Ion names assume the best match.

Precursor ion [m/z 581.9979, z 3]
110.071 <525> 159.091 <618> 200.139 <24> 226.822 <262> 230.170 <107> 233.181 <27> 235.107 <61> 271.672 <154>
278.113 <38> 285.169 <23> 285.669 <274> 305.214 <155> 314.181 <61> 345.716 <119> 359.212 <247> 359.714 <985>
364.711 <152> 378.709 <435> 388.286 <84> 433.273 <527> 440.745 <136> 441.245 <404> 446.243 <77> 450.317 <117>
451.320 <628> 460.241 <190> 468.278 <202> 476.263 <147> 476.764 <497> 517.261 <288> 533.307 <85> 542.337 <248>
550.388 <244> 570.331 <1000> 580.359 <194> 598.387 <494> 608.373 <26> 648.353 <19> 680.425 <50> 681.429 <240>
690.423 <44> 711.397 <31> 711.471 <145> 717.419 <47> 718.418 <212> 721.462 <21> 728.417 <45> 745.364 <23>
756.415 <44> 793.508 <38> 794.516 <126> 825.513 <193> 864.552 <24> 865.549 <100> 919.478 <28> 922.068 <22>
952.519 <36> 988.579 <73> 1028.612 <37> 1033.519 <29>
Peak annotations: {"451.320": "y1", "598.387": "y2", "711.471": "y3", "825.513": "y4", "988.579": "y5", "433.273": "b1", "570.331": "b2", "285.669": "b2^2", "756.415": "b3", "378.709": "b3^2", "919.478": "b4", "460.241": "b4^2", "1033.519": "b5", "517.261": "b5^2", "542.337": "a2", "728.417": "a3", "278.113": "internal YN", "110.071": "H immonium", "159.091": "W immonium", "305.214": "intact tag"}
Peptide: (tmtpro)-QHWYNLFK(tmtpro) 99%
Mods: a TMTpro tag on the N-terminus and a TMTpro tag on K8
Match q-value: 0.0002
Taxon: Bdellovibrio bacteriovorus
Measured neutral mass: 1742.972 Da
Likely co-fragmented peptide: (tmtpro)-YLHYALMVK(tmtpro) [z=3] - y2 550.388, y3 681.429, b3 718.418, y4 794.516, y5 865.549, b5 952.519, y6 1028.612

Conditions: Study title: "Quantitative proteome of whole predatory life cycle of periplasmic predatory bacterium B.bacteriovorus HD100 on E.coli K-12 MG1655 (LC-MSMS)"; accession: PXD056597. The sample material stems from Bdellovibrio bacteriovorus HD100. Recorded for this sample: strain: HD100 and K-12 MG1655; material: cell pellet; genotype: wild type; medium: Ca/HEPES buffer. Digestion: trypsin. Data acquired on Orbitrap Fusion Lumos.